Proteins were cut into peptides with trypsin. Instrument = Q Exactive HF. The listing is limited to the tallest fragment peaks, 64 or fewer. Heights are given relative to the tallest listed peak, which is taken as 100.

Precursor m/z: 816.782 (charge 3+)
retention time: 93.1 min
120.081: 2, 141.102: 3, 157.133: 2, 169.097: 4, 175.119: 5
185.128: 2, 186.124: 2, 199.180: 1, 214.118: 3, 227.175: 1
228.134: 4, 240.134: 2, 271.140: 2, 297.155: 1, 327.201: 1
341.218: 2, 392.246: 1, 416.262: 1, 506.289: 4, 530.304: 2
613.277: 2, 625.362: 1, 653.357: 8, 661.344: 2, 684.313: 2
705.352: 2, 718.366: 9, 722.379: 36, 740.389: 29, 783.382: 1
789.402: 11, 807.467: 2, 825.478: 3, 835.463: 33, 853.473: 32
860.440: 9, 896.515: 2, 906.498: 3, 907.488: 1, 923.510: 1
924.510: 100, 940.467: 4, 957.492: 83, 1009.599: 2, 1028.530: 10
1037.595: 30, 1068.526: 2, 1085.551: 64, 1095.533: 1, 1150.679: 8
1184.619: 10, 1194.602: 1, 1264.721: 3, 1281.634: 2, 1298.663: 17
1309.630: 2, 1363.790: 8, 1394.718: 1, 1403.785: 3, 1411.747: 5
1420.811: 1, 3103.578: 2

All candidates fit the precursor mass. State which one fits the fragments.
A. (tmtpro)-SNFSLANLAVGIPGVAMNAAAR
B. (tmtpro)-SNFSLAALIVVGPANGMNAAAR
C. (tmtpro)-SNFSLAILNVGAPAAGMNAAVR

Answer: C ((tmtpro)-SNFSLAILNVGAPAAGMNAAVR). Ion types: b and y; matched: 9 for A, 7 for B and 24 for C.

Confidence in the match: 99%
Marked peaks:
| m/z | ion |
|---|---|
| 175.119 | y1 |
| 416.262 | y4 |
| 530.304 | y5 |
| 661.344 | y6 |
| 718.366 | y7 |
| 789.402 | y8 |
| 860.440 | y9 |
| 957.492 | y10 |
| 1028.530 | y11 |
| 1085.551 | y12 |
| 1184.619 | y13 |
| 1298.663 | y14 |
| 1411.747 | y15 |
| 392.246 | b1 |
| 506.289 | b2 |
| 653.357 | b3 |
| 740.389 | b4 |
| 853.473 | b5 |
| 924.510 | b6 |
| 1037.595 | b7 |
| 1150.679 | b8 |
| 1264.721 | b9 |
| 1363.790 | b10 |
| 1420.811 | b11 |
| 940.467 | y10-NH3 |
| 1068.526 | y12-NH3 |
| 1281.634 | y14-NH3 |
| 1394.718 | y15-NH3 |
| 722.379 | b4-H2O |
| 835.463 | b5-H2O |
| 906.498 | b6-H2O |
| 907.488 | b6-NH3 |
| 1403.785 | b11-NH3 |
| 625.362 | a3 |
| 825.478 | a5 |
| 896.515 | a6 |
| 1009.599 | a7 |
| 141.102 | internal AP-CO |
| 157.133 | internal LA-CO |
| 169.097 | internal AP |
| 185.128 | internal LA |
| 186.124 | internal NV-CO |
| 199.180 | internal IL-CO |
| 214.118 | internal NV |
| 227.175 | internal IL |
| 228.134 | internal LN |
| 240.134 | internal APA |
| 271.140 | internal NVG |
| 297.155 | internal GAPA |
| 327.201 | internal LNV |
| 341.218 | internal ILN |
| 120.081 | Imm-F |